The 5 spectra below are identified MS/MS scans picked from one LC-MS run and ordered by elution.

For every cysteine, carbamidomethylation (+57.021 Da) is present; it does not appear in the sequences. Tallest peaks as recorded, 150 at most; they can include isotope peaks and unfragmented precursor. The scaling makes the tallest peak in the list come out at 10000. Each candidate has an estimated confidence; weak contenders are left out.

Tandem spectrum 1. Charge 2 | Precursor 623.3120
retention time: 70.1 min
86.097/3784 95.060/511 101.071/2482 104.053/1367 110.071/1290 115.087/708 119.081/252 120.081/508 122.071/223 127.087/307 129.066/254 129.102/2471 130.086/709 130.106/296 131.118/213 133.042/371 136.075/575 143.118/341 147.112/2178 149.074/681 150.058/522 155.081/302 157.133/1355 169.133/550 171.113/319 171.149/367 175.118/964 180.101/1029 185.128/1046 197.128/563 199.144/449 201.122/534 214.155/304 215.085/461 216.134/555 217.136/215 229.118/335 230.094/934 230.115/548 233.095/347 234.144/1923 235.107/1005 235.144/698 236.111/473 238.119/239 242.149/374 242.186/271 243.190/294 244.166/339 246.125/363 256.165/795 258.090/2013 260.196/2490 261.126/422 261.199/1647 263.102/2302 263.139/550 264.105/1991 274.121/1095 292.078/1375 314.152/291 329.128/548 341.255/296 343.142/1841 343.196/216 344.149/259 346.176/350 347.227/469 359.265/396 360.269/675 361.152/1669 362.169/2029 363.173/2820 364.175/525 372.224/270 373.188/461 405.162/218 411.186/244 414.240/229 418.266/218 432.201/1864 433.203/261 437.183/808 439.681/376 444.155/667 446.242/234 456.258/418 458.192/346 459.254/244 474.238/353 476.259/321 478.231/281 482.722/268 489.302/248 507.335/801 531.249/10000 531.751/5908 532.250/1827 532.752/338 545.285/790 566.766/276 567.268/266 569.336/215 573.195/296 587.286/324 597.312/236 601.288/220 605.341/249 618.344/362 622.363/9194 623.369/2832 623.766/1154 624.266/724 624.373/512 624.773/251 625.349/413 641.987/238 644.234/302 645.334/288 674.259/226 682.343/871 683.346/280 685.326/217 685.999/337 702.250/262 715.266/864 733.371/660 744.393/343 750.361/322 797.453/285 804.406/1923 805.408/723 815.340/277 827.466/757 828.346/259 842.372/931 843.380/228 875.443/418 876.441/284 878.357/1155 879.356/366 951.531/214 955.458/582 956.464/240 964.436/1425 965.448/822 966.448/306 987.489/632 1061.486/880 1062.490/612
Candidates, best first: {"LAPCADEAAISK": "99%"}
Fragment assignments: y1 at 147.112 | y2 at 234.144 | y3 at 347.227 | y4 at 418.266 | y5 at 489.302 | y6 at 618.344 | y7 at 733.371 | y8 at 804.406 | y9 at 964.436 | y9++ at 482.722 | y10 at 1061.486 | y10++ at 531.249 | y11++ at 566.766 | b2 at 185.128 | b8 at 828.346 | y1-H2O at 129.102 | y1-NH3 at 130.086 | y2-H2O at 216.134 | a2 at 157.133 | internal AAI at 256.165 | internal APC at 329.128 | internal AAIS at 343.196 | internal PCAD at 444.155 | internal PCADE at 573.195 | internal PCADEA at 644.234 | immonium L/I at 86.097 | immonium C(cam) at 133.042 | y1-H2O 13C at 130.106 | y2-H2O 13C at 217.136 | y10++ 13C at 531.751 | y10++ 13C2 at 532.250 | y10++ 13C3 at 532.752 | y11++ 13C at 567.268 | y8 13C at 805.408 | y9 13C at 965.448 | y9 13C2 at 966.448 | y10 13C at 1062.490

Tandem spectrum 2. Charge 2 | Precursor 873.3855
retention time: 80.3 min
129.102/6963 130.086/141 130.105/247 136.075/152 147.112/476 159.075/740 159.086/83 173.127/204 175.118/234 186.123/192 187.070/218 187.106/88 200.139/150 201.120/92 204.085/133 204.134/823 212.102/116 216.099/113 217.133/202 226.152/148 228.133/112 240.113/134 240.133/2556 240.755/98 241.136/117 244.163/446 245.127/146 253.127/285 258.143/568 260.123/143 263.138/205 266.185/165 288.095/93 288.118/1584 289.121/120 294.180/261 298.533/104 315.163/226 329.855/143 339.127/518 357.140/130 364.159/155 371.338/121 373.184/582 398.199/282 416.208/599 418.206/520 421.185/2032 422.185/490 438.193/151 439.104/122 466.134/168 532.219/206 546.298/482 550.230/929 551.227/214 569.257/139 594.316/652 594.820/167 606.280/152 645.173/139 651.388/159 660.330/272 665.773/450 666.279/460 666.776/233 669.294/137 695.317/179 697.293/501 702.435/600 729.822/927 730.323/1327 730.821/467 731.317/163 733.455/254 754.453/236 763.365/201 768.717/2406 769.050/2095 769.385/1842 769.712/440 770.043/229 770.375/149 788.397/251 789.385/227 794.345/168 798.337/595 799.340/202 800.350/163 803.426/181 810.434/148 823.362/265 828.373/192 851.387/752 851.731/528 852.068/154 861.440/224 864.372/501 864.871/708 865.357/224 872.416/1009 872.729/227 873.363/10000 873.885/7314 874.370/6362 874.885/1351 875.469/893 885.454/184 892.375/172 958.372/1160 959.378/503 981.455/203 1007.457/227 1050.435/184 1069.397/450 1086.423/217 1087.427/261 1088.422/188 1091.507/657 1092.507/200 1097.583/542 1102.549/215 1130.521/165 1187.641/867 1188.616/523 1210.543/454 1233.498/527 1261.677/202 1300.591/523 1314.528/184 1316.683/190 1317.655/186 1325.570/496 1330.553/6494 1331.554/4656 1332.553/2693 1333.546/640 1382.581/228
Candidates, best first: {"TGEKPFQCTFEGCGK": "99%"}
Fragment assignments: y1 at 147.112 | y2 at 204.134 | y3 at 364.159 | y4 at 421.185 | y5 at 550.230 | y6 at 697.293 | y7 at 798.337 | y8 at 958.372 | y9 at 1086.423 | y10 at 1233.498 | y11 at 1330.553 | y11++ at 665.773 | y12++ at 729.822 | y13++ at 794.345 | b2 at 159.075 | b3 at 288.118 | b4 at 416.208 | b6 at 660.330 | b7 at 788.397 | b11 at 1325.570 | b12 at 1382.581 | y1-H2O at 129.102 | y1-NH3 at 130.086 | y2-H2O at 186.123 | y2-NH3 at 187.106 | y5-H2O at 532.219 | y9-NH3 at 1069.397 | b4-H2O at 398.199 | b7-H2O at 770.375 | a3 at 260.123 | parent-H2O++ at 864.372 | parent-NH3++ at 864.871 | internal GEK at 315.163 | internal PFQ at 373.184 | y1-H2O 13C at 130.105 | b3 13C at 289.121 | y4 13C at 422.185 | y11++ 13C at 666.279 | y11++ 13C2 at 666.776 | y12++ 13C at 730.323 | y12++ 13C2 at 730.821 | y12++ 13C3 at 731.317 | y7 13C at 799.340 | y7 13C2 at 800.350 | y8 13C at 959.378 | y9 13C at 1087.427 | y9 13C2 at 1088.422 | y11 13C at 1331.554 | y11 13C2 at 1332.553 | y11 13C3 at 1333.546

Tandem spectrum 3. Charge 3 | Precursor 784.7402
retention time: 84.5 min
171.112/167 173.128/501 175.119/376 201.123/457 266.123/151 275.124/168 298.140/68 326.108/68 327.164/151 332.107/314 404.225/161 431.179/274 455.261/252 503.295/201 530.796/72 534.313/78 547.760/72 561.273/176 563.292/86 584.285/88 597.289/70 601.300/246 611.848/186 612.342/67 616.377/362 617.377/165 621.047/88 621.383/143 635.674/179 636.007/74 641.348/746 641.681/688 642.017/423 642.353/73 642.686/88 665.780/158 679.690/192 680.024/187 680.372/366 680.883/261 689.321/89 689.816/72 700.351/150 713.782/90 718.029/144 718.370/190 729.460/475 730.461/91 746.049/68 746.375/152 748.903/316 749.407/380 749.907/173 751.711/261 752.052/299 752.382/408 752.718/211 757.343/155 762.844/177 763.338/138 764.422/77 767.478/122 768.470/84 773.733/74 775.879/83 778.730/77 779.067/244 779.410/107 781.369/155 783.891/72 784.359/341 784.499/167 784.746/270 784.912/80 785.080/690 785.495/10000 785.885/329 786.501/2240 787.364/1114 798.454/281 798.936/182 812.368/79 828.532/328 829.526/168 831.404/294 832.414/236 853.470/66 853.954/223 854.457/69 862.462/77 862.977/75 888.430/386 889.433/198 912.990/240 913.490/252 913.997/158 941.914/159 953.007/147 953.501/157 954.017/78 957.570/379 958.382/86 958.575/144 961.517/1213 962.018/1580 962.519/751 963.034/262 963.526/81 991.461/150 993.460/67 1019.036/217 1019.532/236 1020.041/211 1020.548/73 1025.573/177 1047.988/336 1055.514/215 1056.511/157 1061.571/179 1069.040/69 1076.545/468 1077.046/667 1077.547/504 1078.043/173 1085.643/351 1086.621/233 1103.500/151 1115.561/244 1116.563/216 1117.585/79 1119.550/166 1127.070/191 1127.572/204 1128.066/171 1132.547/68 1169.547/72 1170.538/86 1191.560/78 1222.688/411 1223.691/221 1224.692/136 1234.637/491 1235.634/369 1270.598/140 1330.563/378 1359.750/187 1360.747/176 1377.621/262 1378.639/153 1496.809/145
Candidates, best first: {"VTDDPTQVHHHQEVILVQTR": "99%"}
Fragment assignments: y1 at 175.119 | y3 at 404.225 | y4 at 503.295 | y5 at 616.377 | y6 at 729.460 | y7 at 828.532 | y8 at 957.570 | y9 at 1085.643 | y10 at 1222.688 | y10++ at 611.848 | y11 at 1359.750 | y11++ at 680.372 | y12 at 1496.809 | y12++ at 748.903 | y13++ at 798.454 | y14++ at 862.462 | y15++ at 912.990 | y16++ at 961.517 | y17++ at 1019.036 | y17+++ at 679.690 | y18++ at 1076.545 | y18+++ at 718.029 | y19++ at 1127.070 | y19+++ at 751.711 | b2 at 201.123 | b4 at 431.179 | b7 at 757.343 | b9 at 993.460 | b13++ at 762.844 | b14++ at 812.368 | y9-H2O++ at 534.313 | y14-H2O++ at 853.470 | y14-NH3++ at 853.954 | y16-NH3++ at 953.007 | b3-H2O at 298.140 | b12-H2O at 1377.621 | b12-H2O++ at 689.321 | a2 at 173.128 | parent-H2O+++ at 778.730 | parent-NH3+++ at 779.067 | internal HQ at 266.123 | internal HH at 275.124 | internal PTQ at 327.164 | internal TDD at 332.107 | internal PTQVH at 563.292 | internal PTQVHH at 700.351 | y5 13C at 617.377 | y17+++ 13C at 680.024 | y18+++ 13C at 718.370 | y6 13C at 730.461 | y12++ 13C at 749.407 | y12++ 13C2 at 749.907 | y19+++ 13C at 752.052 | y19+++ 13C2 at 752.382 | y19+++ 13C3 at 752.718 | y14-NH3++ 13C at 854.457 | y15++ 13C at 913.490 | y15++ 13C2 at 913.997 | y16-NH3++ 13C at 953.501 | y8 13C at 958.575 | y16++ 13C at 962.018 | y16++ 13C2 at 962.519 | y17++ 13C at 1019.532 | y17++ 13C2 at 1020.041 | y17++ 13C3 at 1020.548 | y18++ 13C at 1077.046 | y18++ 13C2 at 1077.547 | y18++ 13C3 at 1078.043 | y19++ 13C at 1127.572 | y19++ 13C2 at 1128.066 | y10 13C at 1223.691 | y10 13C2 at 1224.692 | y11 13C at 1360.747

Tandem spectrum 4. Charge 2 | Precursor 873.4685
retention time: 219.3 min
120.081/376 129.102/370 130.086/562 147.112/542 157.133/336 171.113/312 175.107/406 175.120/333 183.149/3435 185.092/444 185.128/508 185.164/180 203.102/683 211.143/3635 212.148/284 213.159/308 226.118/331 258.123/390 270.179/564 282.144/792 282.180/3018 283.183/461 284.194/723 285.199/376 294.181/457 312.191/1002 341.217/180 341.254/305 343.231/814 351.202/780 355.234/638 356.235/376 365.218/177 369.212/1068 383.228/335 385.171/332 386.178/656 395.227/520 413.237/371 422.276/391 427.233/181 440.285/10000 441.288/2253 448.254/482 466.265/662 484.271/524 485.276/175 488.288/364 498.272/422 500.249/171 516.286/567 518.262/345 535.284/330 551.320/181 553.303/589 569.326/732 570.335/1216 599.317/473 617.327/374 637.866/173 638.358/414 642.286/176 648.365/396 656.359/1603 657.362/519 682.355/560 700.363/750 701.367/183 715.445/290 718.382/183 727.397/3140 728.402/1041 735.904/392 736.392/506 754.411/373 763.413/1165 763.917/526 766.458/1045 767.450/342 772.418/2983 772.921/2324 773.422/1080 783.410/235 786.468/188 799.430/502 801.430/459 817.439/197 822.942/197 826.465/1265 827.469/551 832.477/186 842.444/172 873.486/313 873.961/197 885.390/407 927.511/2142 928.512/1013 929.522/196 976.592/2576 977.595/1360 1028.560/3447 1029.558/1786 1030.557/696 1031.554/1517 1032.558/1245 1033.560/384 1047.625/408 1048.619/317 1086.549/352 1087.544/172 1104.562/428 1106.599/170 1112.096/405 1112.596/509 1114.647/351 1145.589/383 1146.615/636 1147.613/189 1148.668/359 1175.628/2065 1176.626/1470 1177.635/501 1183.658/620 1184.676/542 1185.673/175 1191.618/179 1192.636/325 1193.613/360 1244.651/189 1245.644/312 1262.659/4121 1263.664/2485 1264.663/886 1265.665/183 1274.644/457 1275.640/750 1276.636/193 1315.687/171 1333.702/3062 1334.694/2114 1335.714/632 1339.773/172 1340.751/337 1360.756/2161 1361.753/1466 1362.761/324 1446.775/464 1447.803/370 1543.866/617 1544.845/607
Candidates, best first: {"TTPLASFTTVASEPPVK": "99%"}
Fragment assignments: y1 at 147.112 | y3 at 343.231 | y4 at 440.285 | y5 at 569.326 | y6 at 656.359 | y7 at 727.397 | y8 at 826.465 | y9 at 927.511 | y10 at 1028.560 | y11 at 1175.628 | y12 at 1262.659 | y13 at 1333.702 | y14 at 1446.775 | y15++ at 772.418 | y16++ at 822.942 | b2 at 203.102 | b4 at 413.237 | b5 at 484.271 | b7 at 718.382 | y1-H2O at 129.102 | y1-NH3 at 130.086 | y4-H2O at 422.276 | y5-H2O at 551.320 | y12-H2O at 1244.651 | y12-NH3 at 1245.644 | y13-H2O at 1315.687 | y15-H2O++ at 763.413 | b2-H2O at 185.092 | b3-H2O at 282.144 | b4-H2O at 395.227 | b5-H2O at 466.265 | b6-H2O at 553.303 | b7-H2O at 700.363 | a2 at 175.107 | internal LA-CO at 157.133 | internal VA at 171.113 | internal PL-CO at 183.149 | internal LA at 185.128 | internal PL at 211.143 | internal PLA at 282.180 | internal PPV at 294.181 | internal TPL at 312.191 | internal PLAS at 369.212 | internal TPLA at 383.228 | internal ASEP at 385.171 | internal PLASFT at 617.327 | immonium F at 120.081 | internal PL 13C at 212.148 | internal PLA 13C at 283.183 | y4 13C at 441.288 | b5 13C at 485.276 | y6 13C at 657.362 | b7-H2O 13C at 701.367 | y7 13C at 728.402 | y15-H2O++ 13C at 763.917 | y15++ 13C at 772.921 | y15++ 13C2 at 773.422 | y8 13C at 827.469 | y9 13C at 928.512 | y9 13C2 at 929.522 | y10 13C at 1029.558 | y10 13C2 at 1030.557 | y11 13C at 1176.626 | y11 13C2 at 1177.635 | y12 13C at 1263.664 | y12 13C2 at 1264.663 | y12 13C3 at 1265.665 | y13 13C at 1334.694

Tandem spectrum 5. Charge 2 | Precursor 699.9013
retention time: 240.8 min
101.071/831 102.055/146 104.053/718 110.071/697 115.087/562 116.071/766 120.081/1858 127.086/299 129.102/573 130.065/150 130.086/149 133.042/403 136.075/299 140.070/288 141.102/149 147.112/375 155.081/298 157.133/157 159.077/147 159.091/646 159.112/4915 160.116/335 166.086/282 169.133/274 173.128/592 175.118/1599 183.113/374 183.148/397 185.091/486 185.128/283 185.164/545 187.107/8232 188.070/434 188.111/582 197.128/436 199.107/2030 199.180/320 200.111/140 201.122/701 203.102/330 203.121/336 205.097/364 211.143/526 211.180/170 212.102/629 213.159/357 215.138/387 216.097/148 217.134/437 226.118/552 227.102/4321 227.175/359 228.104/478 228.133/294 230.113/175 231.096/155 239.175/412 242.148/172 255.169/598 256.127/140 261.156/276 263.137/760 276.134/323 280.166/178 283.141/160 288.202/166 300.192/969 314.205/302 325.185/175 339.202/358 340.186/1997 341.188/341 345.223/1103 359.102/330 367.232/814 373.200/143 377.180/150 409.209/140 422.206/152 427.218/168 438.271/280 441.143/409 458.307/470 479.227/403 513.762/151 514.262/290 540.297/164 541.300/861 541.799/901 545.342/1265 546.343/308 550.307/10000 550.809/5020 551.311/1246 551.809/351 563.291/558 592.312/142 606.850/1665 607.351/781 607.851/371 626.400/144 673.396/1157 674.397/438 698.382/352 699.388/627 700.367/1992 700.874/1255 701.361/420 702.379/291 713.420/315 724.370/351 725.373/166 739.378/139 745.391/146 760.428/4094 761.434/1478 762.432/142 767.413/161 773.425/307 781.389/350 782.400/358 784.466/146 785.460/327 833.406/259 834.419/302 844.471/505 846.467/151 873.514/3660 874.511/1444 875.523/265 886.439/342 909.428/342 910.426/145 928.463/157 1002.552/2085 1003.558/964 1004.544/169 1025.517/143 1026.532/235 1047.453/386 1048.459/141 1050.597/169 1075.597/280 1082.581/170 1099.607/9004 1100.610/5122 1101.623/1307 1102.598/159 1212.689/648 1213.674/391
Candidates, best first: {"SVLPELSQSLGLR": "99%"}
Fragment assignments: y1 at 175.118 | y2 at 288.202 | y3 at 345.223 | y4 at 458.307 | y5 at 545.342 | y6 at 673.396 | y7 at 760.428 | y8 at 873.514 | y9 at 1002.552 | y10 at 1099.607 | y10++ at 550.307 | y11 at 1212.689 | y11++ at 606.850 | b2 at 187.107 | b3 at 300.192 | y10-NH3 at 1082.581 | y10-H2O++ at 541.300 | y10-NH3++ at 541.799 | a2 at 159.112 | internal LS-CO at 173.128 | internal LS-H2O at 183.113 | internal LP-CO at 183.148 | internal VL-CO at 185.164 | internal PE-CO at 199.107 | internal LS at 201.122 | internal LP at 211.143 | internal VL at 213.159 | internal SQ at 216.097 | internal PE at 227.102 | internal LPE at 340.186 | internal PELS at 427.218 | immonium Q at 101.071 | immonium E at 102.055 | a2 13C at 160.116 | b2 13C at 188.111 | internal PE-CO 13C at 200.111 | internal PE 13C at 228.104 | internal LPE 13C at 341.188 | y5 13C at 546.343 | y10++ 13C at 550.809 | y10++ 13C2 at 551.311 | y10++ 13C3 at 551.809 | y11++ 13C at 607.351 | y11++ 13C2 at 607.851 | y6 13C at 674.397 | y7 13C at 761.434 | y7 13C2 at 762.432 | y8 13C at 874.511 | y9 13C at 1003.558 | y10 13C at 1100.610 | y10 13C2 at 1101.623

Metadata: The sample material stems from Homo sapiens. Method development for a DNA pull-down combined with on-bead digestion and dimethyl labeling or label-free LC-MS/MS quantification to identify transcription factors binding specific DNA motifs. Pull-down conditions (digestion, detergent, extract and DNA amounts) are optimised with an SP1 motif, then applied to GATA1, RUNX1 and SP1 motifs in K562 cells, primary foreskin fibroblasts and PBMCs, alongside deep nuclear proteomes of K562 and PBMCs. Conditions of this sample: strain: K562; treatment: none (nuclear proteome); extract: nuclear extract, FASP digest; method: label-free, SAX fractionation; fraction: SAX pH 11. For these spectra the fragmentation method was HCD.